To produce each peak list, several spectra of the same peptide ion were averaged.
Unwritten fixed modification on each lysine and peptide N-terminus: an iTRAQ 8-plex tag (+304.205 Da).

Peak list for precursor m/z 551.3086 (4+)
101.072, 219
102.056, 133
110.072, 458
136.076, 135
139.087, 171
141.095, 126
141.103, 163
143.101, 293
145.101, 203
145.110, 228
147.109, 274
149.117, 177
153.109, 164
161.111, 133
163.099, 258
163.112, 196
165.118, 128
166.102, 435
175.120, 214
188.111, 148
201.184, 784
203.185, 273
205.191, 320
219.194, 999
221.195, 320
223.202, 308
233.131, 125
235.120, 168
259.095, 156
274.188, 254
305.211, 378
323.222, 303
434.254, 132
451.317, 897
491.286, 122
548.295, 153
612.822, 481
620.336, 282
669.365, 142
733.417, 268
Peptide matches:
1. WEIPHQEIQNATK (almost certain)
Calculated monoisotopic mass: 2201.2054 Da; Share of listed intensity explained: 32%
Assignments: 101.072 [immonium Q], 102.056 [immonium E], 110.072 [immonium H], 305.211 [whole tag], 451.317 [y1], 491.286 [b1], 548.295 [b6++], 612.822 [b7++], 620.336 [b2], 669.365 [b8++], 733.417 [b3]

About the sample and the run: The sample under study is from Escherichia coli. Fragmentation was done with HCD.